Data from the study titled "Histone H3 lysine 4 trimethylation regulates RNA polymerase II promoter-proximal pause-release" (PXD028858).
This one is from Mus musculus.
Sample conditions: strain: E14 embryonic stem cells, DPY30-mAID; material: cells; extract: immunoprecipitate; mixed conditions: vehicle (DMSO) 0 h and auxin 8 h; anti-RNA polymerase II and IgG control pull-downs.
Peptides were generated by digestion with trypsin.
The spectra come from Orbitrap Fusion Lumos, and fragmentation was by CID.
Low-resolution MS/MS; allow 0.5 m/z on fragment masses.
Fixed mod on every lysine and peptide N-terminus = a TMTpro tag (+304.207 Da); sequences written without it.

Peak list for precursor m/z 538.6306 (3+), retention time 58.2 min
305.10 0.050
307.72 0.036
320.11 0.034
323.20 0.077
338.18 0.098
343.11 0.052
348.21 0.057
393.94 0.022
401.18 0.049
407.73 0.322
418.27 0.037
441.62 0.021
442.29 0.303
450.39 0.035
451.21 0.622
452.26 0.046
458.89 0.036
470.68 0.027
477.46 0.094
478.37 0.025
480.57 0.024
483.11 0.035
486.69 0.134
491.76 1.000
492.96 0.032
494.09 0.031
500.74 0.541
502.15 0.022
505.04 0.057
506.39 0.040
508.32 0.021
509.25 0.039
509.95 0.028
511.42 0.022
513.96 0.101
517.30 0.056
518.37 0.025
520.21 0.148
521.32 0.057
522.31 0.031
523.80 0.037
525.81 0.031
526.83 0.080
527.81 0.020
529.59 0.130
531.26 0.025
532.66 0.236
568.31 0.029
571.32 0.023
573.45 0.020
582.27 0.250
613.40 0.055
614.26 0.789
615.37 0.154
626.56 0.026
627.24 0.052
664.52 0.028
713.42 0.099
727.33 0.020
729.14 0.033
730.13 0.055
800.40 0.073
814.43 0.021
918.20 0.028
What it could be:
1. HENESVYK (very high)
Molecular formula: C59[13C]14H114N14[15N]4O22; Theoretical neutral mass: 1612.8706 Da; Explained intensity: 66%; Backbone bonds with an ion: 6 of 7; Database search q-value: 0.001; Species: Mus musculus; Observed mass: 1612.870 Da; Order taken from the database: N3-E4
Matched peaks: y_1 +K = 451.21; y_2 +Y = 614.26; y_3 +V = 713.42; y_4 +S = 800.40; b_1 +H = 442.29; b_2 +E = 571.32; b_4(2+) +NE = 407.73; b_6(2+) +SV = 500.74; b_7(2+) +Y = 582.27; b_6-H2O(2+) = 491.76; prec-H2O(3+) = 532.66; y_1 13C = 452.26; y_2 13C = 615.37